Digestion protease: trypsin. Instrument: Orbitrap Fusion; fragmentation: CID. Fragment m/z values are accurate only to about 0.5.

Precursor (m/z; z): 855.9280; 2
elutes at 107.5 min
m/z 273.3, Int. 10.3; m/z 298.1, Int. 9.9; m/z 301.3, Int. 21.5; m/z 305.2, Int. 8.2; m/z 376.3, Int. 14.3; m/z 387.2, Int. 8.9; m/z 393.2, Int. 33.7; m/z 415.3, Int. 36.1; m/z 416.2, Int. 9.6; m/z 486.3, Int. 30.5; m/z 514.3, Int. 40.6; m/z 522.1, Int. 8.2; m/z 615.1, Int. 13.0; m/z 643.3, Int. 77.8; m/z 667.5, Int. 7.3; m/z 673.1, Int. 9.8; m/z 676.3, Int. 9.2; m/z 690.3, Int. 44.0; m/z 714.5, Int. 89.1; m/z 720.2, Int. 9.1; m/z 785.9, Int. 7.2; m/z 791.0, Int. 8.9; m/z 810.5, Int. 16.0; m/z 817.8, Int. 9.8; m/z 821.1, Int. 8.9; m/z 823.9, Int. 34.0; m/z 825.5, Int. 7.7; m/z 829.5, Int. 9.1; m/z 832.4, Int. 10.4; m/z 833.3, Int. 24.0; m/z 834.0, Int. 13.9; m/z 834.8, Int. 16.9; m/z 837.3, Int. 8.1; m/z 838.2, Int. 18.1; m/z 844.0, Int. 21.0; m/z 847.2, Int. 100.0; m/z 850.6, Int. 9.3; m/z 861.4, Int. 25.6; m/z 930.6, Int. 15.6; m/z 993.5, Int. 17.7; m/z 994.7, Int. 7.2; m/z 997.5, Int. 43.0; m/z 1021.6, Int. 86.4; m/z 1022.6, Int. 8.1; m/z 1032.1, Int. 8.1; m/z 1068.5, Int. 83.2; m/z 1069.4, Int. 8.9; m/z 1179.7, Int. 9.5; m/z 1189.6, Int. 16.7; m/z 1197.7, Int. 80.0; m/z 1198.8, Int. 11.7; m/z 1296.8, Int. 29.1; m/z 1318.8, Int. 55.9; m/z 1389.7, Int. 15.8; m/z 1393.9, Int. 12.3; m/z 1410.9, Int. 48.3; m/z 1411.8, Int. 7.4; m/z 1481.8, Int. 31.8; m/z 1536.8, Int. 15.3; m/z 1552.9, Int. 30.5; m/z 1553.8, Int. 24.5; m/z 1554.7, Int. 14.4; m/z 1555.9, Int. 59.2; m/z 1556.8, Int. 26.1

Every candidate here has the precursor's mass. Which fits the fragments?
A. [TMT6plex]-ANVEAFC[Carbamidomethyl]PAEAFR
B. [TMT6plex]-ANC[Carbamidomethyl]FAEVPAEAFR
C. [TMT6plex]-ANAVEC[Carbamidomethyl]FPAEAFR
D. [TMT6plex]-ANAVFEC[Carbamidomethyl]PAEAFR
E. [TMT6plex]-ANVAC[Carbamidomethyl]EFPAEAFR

Answer A: [TMT6plex]-ANVEAFC[Carbamidomethyl]PAEAFR. Ion types: b and y; matched: 20 for A, 12 for B, 16 for C, 15 for D and 15 for E.

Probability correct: 99%
Assignments:
847.2,precursor-18(2+)
714.5,b5
1021.6,b7
1068.5,y9
1197.7,y10
643.3,b4
1318.8,b10
1410.9,y12
690.3,y6
997.5,y8
514.3,b3
415.3,b2
393.2,y3
486.3,a3
1296.8,y11
861.4,b6
301.3,b1
993.5,a7
1189.6,b9
1389.7,b11
1536.8,b12
376.3,y3-17
1198.8,y10+i
832.4,y7-18
273.3,a1
416.2,b2+i
850.6,y7
387.2,a2
1069.4,y9+i
305.2,y2-17
522.1,y4
1022.6,b7+i
1411.8,y12+i